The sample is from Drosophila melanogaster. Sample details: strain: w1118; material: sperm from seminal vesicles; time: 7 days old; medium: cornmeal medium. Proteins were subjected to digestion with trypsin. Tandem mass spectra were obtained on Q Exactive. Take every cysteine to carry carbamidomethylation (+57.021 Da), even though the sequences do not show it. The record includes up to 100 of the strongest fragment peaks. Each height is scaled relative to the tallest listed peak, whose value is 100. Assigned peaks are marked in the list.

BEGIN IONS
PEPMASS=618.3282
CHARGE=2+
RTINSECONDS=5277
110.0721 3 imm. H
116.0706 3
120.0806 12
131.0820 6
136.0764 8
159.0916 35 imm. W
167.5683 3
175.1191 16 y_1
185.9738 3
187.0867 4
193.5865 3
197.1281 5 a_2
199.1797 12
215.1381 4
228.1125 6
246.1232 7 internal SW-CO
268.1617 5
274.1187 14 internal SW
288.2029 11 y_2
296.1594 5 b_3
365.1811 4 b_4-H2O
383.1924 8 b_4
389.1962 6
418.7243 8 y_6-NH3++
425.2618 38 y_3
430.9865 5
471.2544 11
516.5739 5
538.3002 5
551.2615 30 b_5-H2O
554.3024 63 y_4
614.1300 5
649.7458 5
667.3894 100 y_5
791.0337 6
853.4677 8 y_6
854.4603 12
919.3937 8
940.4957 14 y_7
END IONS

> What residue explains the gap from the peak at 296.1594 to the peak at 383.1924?
A gap of 87.0330 fits serine (S), residue mass 87.0320.

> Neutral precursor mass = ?
Taking the proton mass 1.00728 off the m/z and then multiplying by 2 gives 1234.642 Da.

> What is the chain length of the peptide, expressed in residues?
It has 10 residues.

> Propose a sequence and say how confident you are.
1. [Gln->pyro-Glu]-QLASWLEHLR: 99%

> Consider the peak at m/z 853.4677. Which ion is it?
m/z 853.4677 is identified as y_6, representing the last 6 residues (WLEHLR), charge 1+.

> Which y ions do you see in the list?
y1, y2, y3, y4, y5, y6 and y7.